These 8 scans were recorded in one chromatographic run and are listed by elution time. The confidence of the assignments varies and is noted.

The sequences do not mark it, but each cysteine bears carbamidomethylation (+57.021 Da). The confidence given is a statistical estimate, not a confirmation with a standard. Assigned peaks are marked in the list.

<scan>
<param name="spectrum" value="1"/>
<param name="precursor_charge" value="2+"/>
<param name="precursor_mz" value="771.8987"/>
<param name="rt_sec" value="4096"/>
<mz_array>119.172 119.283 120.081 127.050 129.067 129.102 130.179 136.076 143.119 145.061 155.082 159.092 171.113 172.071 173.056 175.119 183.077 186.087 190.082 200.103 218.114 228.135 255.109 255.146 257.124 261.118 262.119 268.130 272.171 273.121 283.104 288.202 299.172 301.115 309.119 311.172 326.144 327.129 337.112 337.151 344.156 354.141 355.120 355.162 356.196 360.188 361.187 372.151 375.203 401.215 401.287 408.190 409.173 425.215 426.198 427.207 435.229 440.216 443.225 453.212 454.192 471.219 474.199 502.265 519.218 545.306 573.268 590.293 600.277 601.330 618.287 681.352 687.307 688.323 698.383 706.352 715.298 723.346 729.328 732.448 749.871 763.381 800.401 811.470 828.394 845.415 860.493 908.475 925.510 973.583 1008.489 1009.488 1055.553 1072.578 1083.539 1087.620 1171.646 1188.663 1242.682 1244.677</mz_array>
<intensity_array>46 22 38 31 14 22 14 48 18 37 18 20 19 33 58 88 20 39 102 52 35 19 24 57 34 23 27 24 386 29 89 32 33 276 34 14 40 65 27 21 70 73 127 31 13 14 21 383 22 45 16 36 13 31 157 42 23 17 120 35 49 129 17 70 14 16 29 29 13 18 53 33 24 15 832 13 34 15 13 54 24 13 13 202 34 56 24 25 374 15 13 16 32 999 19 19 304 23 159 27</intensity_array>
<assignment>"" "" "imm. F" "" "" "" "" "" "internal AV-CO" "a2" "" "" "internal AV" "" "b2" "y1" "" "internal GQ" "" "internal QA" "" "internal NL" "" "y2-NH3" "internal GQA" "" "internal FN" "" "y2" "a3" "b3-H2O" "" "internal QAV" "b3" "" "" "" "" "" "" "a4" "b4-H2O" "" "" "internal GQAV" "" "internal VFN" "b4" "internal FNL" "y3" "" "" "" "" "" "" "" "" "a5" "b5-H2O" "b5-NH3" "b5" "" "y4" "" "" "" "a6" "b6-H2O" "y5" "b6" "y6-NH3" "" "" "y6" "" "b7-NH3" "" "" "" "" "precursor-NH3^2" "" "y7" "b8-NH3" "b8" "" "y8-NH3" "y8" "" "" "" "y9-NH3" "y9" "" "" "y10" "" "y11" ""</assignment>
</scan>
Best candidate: N[Deamidated]GQAVFNLPVTEPR (confidence 0.95)
Precursor mass error: -0.6 ppm
Bond coverage: 12 of 13
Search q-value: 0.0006
Order not fixed by the main ion series: N1-G2

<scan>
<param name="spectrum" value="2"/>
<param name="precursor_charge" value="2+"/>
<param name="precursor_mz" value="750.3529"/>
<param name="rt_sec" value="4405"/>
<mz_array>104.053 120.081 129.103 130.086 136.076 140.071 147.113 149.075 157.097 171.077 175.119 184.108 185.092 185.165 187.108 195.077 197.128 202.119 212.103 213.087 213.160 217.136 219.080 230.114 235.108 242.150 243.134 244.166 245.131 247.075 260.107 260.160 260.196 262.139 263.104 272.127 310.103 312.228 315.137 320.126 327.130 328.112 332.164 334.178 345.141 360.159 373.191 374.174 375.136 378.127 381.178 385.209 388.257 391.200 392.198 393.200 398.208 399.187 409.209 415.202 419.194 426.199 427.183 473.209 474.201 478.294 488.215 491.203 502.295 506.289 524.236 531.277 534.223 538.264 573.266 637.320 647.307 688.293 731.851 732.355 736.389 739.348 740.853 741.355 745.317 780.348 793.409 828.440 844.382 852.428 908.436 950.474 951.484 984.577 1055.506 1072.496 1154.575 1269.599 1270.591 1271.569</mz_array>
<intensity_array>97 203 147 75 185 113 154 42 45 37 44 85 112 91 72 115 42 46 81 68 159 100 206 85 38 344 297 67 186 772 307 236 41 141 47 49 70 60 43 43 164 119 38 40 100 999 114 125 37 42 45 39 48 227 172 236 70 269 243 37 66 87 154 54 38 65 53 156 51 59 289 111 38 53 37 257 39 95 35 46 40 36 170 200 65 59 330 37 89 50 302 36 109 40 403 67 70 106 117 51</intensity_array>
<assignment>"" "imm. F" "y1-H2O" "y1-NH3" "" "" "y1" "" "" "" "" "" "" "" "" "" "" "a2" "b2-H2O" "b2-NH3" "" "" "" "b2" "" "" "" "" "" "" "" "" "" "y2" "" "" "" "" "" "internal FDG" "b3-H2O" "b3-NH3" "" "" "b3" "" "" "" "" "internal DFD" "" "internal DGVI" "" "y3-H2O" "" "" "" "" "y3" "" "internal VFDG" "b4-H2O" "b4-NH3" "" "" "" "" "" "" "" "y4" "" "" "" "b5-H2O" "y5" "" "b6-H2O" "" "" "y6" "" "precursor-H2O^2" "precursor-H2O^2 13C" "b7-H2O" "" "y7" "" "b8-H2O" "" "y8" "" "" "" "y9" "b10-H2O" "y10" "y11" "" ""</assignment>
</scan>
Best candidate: QTDVFDGVIDFDK with an M+1 precursor (confidence 0.99)
Bond coverage: 11 of 12
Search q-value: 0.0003
Order not fixed by the main ion series: Q1-T2

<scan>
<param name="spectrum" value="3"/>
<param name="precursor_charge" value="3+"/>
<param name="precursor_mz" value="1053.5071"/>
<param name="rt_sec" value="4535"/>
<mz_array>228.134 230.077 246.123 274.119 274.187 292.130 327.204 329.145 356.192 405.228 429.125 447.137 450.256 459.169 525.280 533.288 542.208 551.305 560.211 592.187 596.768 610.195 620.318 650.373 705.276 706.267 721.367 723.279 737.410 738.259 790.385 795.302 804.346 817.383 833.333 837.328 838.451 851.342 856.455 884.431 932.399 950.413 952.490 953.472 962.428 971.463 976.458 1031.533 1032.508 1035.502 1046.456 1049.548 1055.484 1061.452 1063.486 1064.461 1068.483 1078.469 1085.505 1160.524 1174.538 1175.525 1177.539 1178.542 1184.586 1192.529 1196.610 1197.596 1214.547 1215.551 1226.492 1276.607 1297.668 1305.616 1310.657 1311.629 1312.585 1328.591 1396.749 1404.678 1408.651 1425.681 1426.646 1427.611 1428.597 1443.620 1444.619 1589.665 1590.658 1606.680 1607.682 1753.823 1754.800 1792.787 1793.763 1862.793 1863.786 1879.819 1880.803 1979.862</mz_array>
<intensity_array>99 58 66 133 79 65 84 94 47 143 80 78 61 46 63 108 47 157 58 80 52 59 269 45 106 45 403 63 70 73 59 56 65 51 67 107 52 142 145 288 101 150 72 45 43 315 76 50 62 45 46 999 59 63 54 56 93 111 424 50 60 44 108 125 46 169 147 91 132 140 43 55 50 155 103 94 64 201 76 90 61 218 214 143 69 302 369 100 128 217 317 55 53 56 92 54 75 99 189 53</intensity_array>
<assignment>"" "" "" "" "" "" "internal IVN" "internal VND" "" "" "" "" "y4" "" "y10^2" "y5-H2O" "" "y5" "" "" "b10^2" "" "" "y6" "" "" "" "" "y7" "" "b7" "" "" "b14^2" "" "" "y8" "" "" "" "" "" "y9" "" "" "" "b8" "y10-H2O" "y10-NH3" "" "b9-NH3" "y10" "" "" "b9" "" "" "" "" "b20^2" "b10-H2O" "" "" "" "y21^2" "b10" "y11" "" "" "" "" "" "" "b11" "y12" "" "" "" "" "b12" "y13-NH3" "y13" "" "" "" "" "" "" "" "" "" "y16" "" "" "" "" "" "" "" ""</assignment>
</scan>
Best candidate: VMTTNKDWSEIVNDVDNFPNTSVTTTTK with an M+1 precursor (confidence 0.98)
Bond coverage: 17 of 27
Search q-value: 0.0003
Order not fixed by the main ion series: V1-D7, N13-D14, T25-K28

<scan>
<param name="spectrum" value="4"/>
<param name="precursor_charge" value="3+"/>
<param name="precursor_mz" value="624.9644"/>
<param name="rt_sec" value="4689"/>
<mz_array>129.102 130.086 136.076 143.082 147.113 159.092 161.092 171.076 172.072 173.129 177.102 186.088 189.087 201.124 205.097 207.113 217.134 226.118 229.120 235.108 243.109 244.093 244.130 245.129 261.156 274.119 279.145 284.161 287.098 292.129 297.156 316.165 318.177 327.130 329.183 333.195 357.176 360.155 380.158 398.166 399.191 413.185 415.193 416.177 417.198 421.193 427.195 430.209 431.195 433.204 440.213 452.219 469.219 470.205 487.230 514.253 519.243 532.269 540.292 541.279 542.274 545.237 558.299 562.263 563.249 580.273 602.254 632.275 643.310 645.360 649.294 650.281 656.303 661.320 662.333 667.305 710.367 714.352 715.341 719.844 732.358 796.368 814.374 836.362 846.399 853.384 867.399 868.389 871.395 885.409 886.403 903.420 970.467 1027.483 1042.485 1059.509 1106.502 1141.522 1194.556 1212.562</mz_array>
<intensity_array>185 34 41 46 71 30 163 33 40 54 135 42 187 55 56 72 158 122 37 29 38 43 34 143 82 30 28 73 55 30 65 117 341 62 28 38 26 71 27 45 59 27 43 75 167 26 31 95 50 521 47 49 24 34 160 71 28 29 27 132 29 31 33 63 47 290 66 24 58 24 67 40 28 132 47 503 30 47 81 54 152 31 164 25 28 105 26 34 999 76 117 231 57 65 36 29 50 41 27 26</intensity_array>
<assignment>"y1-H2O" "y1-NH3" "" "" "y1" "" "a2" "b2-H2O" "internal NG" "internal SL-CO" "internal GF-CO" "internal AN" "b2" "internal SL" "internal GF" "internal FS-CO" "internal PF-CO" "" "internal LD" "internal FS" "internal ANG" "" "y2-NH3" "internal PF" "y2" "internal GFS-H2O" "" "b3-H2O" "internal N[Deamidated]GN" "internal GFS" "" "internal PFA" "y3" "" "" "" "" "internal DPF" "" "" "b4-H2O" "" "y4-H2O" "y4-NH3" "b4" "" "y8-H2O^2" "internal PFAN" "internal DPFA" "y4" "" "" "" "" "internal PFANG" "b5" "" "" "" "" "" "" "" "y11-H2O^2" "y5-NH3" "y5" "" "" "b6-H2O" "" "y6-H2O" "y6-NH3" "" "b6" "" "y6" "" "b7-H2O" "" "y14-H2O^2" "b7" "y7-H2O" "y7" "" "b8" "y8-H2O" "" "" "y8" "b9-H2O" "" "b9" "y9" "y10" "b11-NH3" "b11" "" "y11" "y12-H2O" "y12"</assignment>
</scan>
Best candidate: TSLDPFANGVGFSFN[Deamidated]GNK (confidence 0.99)
Precursor mass error: +1.3 ppm
Bond coverage: 15 of 17
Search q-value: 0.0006
Order not fixed by the main ion series: T1-S2, L3-D4

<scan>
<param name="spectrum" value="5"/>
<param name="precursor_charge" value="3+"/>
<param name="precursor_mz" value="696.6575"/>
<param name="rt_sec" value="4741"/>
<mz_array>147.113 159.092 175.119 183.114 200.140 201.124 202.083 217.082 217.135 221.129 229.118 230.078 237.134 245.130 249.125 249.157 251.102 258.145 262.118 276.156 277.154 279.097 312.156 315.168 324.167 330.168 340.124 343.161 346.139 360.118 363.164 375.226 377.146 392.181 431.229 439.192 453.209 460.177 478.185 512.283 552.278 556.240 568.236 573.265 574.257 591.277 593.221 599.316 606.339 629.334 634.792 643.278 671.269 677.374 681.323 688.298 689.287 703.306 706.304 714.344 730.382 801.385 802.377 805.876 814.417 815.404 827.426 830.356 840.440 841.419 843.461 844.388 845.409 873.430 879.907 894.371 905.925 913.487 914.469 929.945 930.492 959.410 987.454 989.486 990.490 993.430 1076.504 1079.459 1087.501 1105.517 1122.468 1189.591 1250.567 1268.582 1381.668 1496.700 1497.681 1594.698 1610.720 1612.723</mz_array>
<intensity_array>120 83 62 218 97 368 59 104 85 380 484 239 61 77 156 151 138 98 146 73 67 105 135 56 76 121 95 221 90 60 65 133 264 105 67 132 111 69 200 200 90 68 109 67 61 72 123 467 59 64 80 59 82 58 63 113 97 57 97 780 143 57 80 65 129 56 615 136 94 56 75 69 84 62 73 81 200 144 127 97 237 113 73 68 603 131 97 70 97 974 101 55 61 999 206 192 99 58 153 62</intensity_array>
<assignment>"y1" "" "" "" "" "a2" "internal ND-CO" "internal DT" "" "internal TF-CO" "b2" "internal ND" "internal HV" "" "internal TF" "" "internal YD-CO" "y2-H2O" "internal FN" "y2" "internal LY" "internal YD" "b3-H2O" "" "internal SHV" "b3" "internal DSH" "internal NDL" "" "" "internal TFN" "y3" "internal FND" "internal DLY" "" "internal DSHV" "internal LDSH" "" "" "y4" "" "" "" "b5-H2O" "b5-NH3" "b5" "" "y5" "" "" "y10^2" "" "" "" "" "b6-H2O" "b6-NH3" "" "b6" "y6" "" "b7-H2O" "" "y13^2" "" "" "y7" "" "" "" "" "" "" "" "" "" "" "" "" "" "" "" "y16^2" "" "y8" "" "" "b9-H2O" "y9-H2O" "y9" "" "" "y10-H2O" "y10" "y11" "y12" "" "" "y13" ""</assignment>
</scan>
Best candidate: IDTFNDLYDYLDSHVEK with an M+1 precursor (confidence 0.99)
Bond coverage: 16 of 16
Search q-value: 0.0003
Order not fixed by the main ion series: none

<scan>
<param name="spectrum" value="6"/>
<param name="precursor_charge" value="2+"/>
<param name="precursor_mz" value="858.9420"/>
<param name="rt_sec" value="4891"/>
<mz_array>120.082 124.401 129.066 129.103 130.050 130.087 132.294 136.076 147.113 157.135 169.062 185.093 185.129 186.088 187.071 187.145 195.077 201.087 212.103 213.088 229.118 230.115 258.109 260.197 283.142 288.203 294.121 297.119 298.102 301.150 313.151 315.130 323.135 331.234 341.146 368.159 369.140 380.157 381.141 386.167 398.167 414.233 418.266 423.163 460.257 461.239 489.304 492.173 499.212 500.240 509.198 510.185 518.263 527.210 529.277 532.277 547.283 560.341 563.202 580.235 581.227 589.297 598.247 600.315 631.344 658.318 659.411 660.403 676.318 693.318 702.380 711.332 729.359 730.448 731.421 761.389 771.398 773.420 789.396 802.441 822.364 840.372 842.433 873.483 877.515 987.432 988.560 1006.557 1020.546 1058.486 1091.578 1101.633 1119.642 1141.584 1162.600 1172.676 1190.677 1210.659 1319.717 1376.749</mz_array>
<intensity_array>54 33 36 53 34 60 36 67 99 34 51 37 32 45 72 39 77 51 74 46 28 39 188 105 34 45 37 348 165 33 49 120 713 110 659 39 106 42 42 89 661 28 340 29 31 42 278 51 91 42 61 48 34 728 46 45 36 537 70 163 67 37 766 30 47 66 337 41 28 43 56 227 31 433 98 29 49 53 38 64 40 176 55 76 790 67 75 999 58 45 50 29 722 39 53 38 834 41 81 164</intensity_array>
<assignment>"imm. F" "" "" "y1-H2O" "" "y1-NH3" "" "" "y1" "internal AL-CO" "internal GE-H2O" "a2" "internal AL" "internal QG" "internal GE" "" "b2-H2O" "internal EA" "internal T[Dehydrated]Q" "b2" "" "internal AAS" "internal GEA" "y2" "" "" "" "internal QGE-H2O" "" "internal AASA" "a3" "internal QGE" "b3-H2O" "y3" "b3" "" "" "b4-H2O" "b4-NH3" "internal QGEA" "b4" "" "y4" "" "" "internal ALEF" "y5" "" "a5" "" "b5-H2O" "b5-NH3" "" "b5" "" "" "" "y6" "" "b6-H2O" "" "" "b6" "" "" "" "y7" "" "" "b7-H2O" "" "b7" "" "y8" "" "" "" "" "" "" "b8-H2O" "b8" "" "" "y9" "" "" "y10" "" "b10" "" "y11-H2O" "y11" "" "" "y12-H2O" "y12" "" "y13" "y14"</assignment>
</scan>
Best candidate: ET[Dehydrated]QGEALEFAVAASALK (confidence 0.65); alternatively E[Dehydrated]TQGEALEFAVAASALK (confidence 0.25)

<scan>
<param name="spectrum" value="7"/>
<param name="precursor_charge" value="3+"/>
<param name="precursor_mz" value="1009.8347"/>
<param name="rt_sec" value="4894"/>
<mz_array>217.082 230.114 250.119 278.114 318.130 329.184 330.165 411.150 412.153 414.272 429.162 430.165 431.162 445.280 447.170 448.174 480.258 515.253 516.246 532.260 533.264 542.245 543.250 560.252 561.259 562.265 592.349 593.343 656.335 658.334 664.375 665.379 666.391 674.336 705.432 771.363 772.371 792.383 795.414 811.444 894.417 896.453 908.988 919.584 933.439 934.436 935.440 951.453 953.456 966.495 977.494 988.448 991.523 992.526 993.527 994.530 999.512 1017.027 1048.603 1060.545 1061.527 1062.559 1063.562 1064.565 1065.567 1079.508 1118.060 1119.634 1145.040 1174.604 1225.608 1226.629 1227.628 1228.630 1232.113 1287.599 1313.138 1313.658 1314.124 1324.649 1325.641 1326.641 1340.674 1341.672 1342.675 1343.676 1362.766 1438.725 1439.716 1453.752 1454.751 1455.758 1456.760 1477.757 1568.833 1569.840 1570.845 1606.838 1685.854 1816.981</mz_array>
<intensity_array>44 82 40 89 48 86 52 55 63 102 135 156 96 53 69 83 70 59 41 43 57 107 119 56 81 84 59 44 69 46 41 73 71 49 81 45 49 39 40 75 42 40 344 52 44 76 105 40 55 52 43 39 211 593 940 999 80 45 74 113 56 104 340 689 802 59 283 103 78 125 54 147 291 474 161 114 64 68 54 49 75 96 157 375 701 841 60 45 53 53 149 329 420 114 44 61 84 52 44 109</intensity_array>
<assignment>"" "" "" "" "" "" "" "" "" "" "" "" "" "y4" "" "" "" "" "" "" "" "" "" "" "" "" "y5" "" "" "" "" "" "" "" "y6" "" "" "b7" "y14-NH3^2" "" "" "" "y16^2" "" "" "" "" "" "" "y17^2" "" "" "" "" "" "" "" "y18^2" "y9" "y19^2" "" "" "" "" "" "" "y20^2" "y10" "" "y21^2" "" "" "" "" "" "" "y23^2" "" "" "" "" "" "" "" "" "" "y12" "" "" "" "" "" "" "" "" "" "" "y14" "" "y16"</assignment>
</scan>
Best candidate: VSTNYNIDSTDPLEDDKAETILFNALK with an M+1 precursor (confidence 0.50); alternatively VSTNYN[Deamidated]IDSTDPLEDDKAETILFNALK (confidence 0.35)

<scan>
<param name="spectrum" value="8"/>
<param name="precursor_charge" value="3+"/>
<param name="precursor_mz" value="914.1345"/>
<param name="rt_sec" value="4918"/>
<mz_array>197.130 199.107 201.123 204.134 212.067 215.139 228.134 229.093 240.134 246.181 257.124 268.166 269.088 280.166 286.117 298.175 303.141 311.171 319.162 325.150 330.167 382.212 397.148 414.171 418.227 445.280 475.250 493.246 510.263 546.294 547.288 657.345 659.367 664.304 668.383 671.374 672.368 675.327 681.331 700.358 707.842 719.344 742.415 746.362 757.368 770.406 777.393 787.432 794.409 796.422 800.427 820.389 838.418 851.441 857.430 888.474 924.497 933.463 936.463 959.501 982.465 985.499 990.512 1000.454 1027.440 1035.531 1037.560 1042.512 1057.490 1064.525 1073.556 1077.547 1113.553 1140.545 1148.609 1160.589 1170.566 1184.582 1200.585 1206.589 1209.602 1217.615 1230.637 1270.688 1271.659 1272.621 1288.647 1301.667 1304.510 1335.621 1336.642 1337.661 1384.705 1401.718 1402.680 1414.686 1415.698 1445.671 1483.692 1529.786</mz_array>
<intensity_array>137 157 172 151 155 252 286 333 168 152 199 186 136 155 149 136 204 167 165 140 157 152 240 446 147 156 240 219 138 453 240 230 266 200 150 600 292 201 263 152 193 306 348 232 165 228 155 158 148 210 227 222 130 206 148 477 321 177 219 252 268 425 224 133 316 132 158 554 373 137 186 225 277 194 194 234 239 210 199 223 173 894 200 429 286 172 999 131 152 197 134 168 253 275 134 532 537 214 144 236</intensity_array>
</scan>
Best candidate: no peptide assigned

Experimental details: Source species: Segatella baroniae B14. Prevotella bryantii B14 was grown anaerobically with or without monensin (ethanol vehicle control) and sampled over 72 h for label-free proteomics. The design compares monensin-treated and control cultures across time points, with triplicate cultures. Protein extraction, SDS-PAGE, in-gel tryptic digest, STAGE tips; nano-LC (C18, 110 min gradient) on Q Exactive HF-X, label-free quantification with MaxQuant. Recorded for this sample: strain: B14; material: cells; medium: M2-B. The enzyme used for digestion was trypsin. Dissociation method: HCD.